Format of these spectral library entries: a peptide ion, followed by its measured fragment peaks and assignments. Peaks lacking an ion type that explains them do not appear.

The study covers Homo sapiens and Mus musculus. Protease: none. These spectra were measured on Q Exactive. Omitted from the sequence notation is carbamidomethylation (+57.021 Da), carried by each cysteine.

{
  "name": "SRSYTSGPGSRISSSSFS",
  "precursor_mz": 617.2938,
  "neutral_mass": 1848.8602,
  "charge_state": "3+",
  "Mz": [106.050,120.081,235.107,253.118,322.139,611.291,682.312,739.335,1119.523,1136.542,1249.623,1308.668,1336.654,1395.695,1405.674,1423.684,1482.732,1492.712,1510.722,1569.757,1579.741,1597.752,1716.828,1726.808,1744.824],
  "rel": [115,577,49,75,15,16,19,69,11,62,18,16,63,43,28,82,111,167,182,571,905,999,449,26,307],
  "label": ["y(1)","immonium F","y(2)-H2O","y(2)","y(3)-H2O","precursor-H2O+++","b(6)","b(7)","b(11)-NH3","b(11)","b(12)","a(13)","b(13)","a(14)","b(14)-H2O","b(14)","a(15)","b(15)-H2O","b(15)","a(16)","b(16)-H2O","b(16)","a(17)","b(17)-H2O","b(17)"]
}
Chance of being right: 0.99